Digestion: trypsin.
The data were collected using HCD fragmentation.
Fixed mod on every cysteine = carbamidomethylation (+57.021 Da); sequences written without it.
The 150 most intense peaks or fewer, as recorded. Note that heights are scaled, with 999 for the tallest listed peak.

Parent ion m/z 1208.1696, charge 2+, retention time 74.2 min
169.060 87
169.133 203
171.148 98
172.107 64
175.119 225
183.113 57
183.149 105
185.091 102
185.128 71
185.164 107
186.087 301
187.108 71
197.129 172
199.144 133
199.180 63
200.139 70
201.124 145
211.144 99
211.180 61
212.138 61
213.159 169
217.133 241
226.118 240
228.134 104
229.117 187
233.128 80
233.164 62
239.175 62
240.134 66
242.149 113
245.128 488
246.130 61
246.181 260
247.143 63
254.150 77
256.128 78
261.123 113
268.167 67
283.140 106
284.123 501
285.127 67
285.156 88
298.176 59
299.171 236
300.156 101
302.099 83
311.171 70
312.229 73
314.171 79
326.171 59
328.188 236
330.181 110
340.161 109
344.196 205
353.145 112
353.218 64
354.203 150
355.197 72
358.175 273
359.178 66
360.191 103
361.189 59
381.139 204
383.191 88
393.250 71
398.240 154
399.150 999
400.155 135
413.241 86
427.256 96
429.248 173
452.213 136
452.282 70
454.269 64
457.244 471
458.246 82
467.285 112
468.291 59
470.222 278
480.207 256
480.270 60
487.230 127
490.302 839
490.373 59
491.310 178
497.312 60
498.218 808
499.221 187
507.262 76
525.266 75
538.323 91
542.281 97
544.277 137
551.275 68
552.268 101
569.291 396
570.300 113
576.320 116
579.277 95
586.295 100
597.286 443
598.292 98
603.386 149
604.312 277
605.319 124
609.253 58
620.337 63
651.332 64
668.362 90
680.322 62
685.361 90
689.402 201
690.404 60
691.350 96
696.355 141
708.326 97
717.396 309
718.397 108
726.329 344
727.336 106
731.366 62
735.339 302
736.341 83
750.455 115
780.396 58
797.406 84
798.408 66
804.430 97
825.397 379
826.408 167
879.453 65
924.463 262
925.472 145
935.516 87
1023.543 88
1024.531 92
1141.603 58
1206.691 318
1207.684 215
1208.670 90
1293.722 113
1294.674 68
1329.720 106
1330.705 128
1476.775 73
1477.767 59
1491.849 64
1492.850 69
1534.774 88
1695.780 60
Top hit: VPGEDVVEVVVSPPYVFLPFVK
P(correct): 0.99
Mods: none; Calculated mass: 2414.3137 Da; Precursor error: +4.5 ppm; Share of listed intensity explained: 49%; Neutral mass: 2414.325 Da; Order not fixed by the main ion series: V1-P2, S12-V16, V21-K22
Peak assignments:
y2 246.18
y3 393.25
y4 490.30
y5 603.39
y6 750.46
y11 1293.72
y13 1491.85
b2 197.13
b3 254.15
b4 383.19
b5 498.22
b6 597.29
b7 696.36
b8 825.40
b9 924.46
b10 1023.54
b5-H2O 480.21
b6-H2O 579.28
a2 169.13
a4 355.20
a5 470.22
a6 569.29
a7 668.36
a8 797.41
internal PGE 284.12
internal GED 302.10
internal DVV 314.17
internal VVE 328.19
internal PFV 344.20
internal PPY 358.18
internal PYV 360.19
internal PGED 399.15
internal VVEV 427.26
internal PPYV 457.24
internal PYVF 507.26
internal PPYVF 604.31
internal PPYVFL 717.40
internal PGE isotope 285.13
internal PPY isotope 359.18
internal PGED isotope 400.16
internal PPYV isotope 458.25
y4 isotope 491.31
b5 isotope 499.22
a6 isotope 570.30
b6 isotope 598.29
internal PPYVF isotope 605.32
internal PPYVFL isotope 718.40
a8 isotope 798.41
b9 isotope 925.47
y13 isotope 1492.85